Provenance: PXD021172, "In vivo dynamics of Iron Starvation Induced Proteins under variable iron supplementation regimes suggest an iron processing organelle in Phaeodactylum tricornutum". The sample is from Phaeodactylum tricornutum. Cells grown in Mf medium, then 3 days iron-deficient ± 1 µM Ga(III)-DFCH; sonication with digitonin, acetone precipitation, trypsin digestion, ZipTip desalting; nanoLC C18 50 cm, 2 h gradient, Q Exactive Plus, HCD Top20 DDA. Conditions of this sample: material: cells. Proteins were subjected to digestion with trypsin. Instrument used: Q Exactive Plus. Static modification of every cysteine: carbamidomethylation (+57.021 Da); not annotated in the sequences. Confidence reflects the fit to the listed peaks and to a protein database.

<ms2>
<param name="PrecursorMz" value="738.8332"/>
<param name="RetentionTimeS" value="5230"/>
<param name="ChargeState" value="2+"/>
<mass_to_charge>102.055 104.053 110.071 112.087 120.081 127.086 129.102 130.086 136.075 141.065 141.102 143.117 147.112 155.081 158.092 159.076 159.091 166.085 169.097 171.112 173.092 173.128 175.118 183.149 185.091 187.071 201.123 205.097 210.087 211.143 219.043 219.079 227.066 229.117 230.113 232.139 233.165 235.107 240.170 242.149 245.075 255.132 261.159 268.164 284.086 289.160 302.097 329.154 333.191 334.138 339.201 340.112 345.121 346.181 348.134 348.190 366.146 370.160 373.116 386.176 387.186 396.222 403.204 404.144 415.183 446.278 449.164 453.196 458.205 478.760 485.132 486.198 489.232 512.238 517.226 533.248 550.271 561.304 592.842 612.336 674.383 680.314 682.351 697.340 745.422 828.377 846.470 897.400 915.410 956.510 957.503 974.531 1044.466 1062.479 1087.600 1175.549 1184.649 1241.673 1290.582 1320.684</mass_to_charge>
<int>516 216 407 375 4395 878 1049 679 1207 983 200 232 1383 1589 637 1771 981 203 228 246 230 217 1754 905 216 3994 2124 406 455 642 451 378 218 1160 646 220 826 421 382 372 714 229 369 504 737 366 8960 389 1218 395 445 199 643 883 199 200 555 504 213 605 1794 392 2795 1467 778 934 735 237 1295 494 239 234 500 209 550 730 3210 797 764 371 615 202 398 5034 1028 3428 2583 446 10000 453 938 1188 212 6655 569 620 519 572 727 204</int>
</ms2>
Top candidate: GEDLFSMFFGGGGR (very strong)
Modifications: none
Elemental formula: C66H93N17O20S
Error: +1.0 ppm
Share of listed intensity explained: 66%
Backbone bonds with an ion: 12 of 13
Order taken from the database: G1-E2
Annotation: 915.410 = y9 | 302.097 = b3 | 1062.479 = y10 | 697.340 = y7 | 120.081 = immonium F | 187.071 = b2 | 828.377 = y8 | 550.271 = y6 | 403.204 = y5 | 201.123 = internal-DL-CO | 387.186 = a4 | 159.076 = a2 | 175.118 = y1 | 458.205 = y9^2+ | 229.117 = internal-DL | 346.181 = y4 | 233.165 = internal-LF-CO | 415.183 = b4 | 284.086 = b3-H2O | 533.248 = y6-NH3 | 1290.582 = y12 | 245.075 = internal-ED | 158.092 = y1-NH3 | 1175.549 = y11 | 386.176 = y5-NH3 | 366.146 = internal-FSM | 102.055 = immonium E | 897.400 = y9-H2O | 235.107 = internal-FS | 205.097 = internal-FG | 329.154 = y4-NH3 | 219.079 = internal-SM | 112.087 = immonium R-NH3 | 261.159 = internal-LF | 289.160 = y3 | 232.139 = y2 | 227.066 = internal-ED-H2O | 104.053 = immonium M | 1044.466 = y10-H2O | 680.314 = y7-NH3 | 348.190 = internal-LFS | 348.134 = internal-FSM-H2O